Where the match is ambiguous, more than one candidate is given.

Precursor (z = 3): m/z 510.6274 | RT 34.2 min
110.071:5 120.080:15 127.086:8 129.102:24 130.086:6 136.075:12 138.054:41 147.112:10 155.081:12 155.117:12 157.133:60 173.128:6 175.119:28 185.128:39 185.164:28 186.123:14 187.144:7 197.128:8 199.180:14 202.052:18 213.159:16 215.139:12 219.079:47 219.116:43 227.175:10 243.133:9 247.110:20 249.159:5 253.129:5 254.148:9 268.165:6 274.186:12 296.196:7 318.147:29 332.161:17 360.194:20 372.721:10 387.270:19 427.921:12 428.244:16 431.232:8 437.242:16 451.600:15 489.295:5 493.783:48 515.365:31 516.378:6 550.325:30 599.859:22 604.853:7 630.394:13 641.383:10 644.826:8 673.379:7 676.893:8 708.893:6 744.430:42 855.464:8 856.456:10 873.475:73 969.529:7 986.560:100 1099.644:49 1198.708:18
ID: IAM(+15.99)VILENDKLVR
ID confidence: very strong
Mods: oxidation on M3 | Molecular formula: C67H120N18O20S | Calculated mass: 1528.8647 Da | Precursor mass error: -2.8 ppm | Share of listed intensity explained: 77% | Cleavages seen: 12 of 12 | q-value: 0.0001 | Neutral mass: 1528.860 Da
Labelled peaks:
* 157.133 = a2
* 175.119 = y1
* 185.128 = b2
* 185.164 = int VI-CO
* 199.180 = int IL-CO
* 213.159 = int VI
* 215.139 = int LE-CO
* 219.079 = int AM(+15.99)
* 219.116 = int M(+15.99)V-CO
* 227.175 = int IL
* 243.133 = int LE
* 247.110 = int M(+15.99)V
* 268.165 = b3-CH4SO
* 274.186 = y2
* 318.147 = int AM(+15.99)V
* 332.161 = b3
* 360.194 = int M(+15.99)VI
* 372.721 = y6(2+)
* 387.270 = y3
* 431.232 = b4
* 437.242 = y7(2+)
* 489.295 = prec-CH4SO(3+)
* 493.783 = y8(2+)
* 515.365 = y4
* 550.325 = y9(2+)
* 599.859 = y10(2+)
* 630.394 = y5
* 641.383 = y11-CH4SO(2+)
* 673.379 = y11(2+)
* 676.893 = y12-CH4SO(2+)
* 708.893 = y12(2+)
* 744.430 = y6
* 855.464 = y7-H2O
* 856.456 = y7-NH3
* 873.475 = y7
* 969.529 = y8-NH3
* 986.560 = y8
* 1099.644 = y9
* 1198.708 = y10

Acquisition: Cleaved with trypsin. Which instrument and fragmentation? Orbitrap Exploris 480 and HCD.